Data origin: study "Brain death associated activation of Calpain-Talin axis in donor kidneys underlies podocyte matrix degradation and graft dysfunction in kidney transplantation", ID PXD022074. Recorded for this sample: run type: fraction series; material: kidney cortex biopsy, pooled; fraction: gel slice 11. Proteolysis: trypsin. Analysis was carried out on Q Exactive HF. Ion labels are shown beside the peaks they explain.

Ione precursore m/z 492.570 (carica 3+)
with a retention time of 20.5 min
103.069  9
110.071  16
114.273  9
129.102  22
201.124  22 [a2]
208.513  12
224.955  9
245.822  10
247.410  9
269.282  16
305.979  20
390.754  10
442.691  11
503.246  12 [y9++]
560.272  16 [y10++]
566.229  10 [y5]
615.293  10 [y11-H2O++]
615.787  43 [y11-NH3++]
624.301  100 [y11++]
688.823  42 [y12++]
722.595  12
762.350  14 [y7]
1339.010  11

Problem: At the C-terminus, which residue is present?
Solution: It is arginine (R).

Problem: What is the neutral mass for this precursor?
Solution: 1474.688 Da, i.e. (m/z − 1.00728) × 3.

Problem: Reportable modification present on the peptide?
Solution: Yes, carbamidomethylation on C10.

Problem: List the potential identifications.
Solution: VEQNSRPVSC(cam)SGR, 0.99

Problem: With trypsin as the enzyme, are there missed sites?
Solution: No missed cleavages.